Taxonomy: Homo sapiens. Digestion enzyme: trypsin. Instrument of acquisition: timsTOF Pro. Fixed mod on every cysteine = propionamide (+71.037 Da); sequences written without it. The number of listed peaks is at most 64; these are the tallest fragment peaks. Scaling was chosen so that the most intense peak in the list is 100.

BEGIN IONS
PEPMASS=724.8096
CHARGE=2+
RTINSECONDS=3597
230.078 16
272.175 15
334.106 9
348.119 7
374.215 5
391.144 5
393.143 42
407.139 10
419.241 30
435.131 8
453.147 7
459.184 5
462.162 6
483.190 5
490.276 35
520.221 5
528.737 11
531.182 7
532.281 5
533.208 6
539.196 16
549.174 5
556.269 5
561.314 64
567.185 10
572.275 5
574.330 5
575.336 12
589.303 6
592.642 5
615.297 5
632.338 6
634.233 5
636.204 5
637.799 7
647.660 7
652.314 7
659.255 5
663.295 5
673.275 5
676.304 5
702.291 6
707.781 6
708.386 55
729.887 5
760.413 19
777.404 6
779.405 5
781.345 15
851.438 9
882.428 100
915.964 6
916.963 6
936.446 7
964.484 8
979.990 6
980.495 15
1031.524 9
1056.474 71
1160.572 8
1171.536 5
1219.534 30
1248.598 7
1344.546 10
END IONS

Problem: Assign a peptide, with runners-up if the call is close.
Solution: NDYCCFAAFPR, 0.99

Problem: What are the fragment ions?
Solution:
b2 230.078
y2 272.175
b3 393.143
y3 419.241
int. DYC 453.147
y4 490.276
y8-NH3++ 520.221
y8++ 528.737
b4-H2O 549.174
y5 561.314
b4 567.185
y6 708.386
y7 882.428
y8 1056.474
y9 1219.534

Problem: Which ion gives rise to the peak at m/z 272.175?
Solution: Identity of m/z 272.175: y2 - the last 2 residues (PR), charge 1+.